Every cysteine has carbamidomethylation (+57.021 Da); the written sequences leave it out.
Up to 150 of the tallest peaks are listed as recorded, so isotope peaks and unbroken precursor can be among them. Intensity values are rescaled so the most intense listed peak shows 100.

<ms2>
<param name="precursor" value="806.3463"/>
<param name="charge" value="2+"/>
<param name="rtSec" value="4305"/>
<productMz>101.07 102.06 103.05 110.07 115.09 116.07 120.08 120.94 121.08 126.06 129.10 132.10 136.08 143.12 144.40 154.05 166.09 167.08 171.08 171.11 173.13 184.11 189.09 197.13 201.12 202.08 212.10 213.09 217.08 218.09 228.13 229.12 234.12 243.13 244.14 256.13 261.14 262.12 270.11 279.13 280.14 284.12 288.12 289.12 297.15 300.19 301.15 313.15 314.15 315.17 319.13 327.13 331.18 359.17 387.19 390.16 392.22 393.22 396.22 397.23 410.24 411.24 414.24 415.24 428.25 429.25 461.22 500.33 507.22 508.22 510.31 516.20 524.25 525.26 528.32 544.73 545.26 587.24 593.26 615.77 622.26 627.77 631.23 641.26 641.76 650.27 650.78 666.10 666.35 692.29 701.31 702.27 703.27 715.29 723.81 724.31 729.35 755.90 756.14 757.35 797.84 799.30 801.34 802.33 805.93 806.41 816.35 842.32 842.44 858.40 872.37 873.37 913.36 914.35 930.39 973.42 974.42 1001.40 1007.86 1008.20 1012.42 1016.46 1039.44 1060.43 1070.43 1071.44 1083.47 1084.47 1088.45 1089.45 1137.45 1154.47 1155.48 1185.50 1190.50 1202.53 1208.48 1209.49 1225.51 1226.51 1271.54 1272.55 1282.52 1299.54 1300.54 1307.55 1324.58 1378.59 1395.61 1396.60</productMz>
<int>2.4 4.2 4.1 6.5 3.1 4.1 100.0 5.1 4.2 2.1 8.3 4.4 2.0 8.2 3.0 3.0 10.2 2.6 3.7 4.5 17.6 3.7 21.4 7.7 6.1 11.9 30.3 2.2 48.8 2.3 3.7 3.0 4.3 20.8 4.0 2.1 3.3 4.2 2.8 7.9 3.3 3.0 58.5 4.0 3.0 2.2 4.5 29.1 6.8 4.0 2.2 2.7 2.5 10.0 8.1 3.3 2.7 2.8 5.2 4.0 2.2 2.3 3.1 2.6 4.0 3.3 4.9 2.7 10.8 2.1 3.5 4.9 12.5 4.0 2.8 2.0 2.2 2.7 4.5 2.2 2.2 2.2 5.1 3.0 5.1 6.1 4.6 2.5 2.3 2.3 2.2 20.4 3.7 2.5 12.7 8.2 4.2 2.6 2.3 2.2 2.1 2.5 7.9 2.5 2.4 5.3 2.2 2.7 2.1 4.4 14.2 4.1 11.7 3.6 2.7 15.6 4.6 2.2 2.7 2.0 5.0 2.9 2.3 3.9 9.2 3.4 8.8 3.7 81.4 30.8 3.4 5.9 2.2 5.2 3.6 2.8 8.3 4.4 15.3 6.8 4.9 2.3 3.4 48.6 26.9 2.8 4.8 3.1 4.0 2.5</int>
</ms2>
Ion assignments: y(1) +F (166.09); y(2) +F (313.15); y(4) +PN (524.25); y(9) (1154.47); y(10) +A (1225.51); y(11) +V (1324.58); y(12) +A (1395.61); b(2) +SE (217.08); b(3) +A (288.12); b(4) +V (387.19); b(7) +ADR (729.35); b(8) +E (858.40); b(9) +D (973.42); b(10) +D (1088.45); b(10)++ (544.73); b(11) +P (1185.50); b(11)++ (593.26); b(12) +N (1299.54); b(12)++ (650.27); b(13)++ +F (723.81); y(4)-NH3 (507.22); y(5)-NH3 (622.26); y(9)-NH3 (1137.45); y(10)-NH3 (1208.48); y(11)-NH3 (1307.55); y(12)-NH3 (1378.59); b(3)-H2O (270.11); b(10)-H2O (1070.43); b(12)-NH3 (1282.52); b(12)-NH3++ (641.76); b(13)-NH3++ (715.29); a(2) (189.09); a(12) (1271.54); parent-NH3++ (797.84); internal-AV-CO (143.12); internal-AV (171.11); internal-PN-CO (184.11); internal-PN (212.10); internal-DP (213.09); internal-NF-CO (234.12); internal-NF (262.12); internal-DPN (327.13); internal-PNF (359.17); internal-DRED (516.20); immonium E (102.06); immonium F (120.08); immonium F M+1 (121.08); b(2) M+1 (218.09); b(3) M+1 (289.12); y(4)-NH3 M+1 (508.22); b(12)++ M+1 (650.78); b(13)++ M+1 (724.31); b(9) M+1 (974.42); b(10)-H2O M+1 (1071.44); b(10) M+1 (1089.45); y(9) M+1 (1155.48); y(10)-NH3 M+1 (1209.49); y(10) M+1 (1226.51); a(12) M+1 (1272.55); b(12) M+1 (1300.54)
Candidates, best first: {"SEAVADREDDPNFF": "almost certain, 99%"}
Modified residues: none; Molecular formula: C69H98N18O27; Calculated monoisotopic mass: 1610.6849 Da; Matched intensity: 66%; Backbone bonds with an ion: 11 of 13; Organism: Homo sapiens; Measured neutral mass: 1610.678 Da

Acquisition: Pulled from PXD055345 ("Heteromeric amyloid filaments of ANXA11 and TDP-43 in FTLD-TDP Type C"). Species of origin: Homo sapiens. The sample: material: prefrontal cortex, sarkosyl-insoluble filament extract; clinical group: FTLD-TDP type C; extract: sarkosyl-insoluble, chymotrypsin digest; fraction: 1. The protein sample was treated with chymotrypsin for digestion. Instrument: Q Exactive Plus; fragmentation: HCD.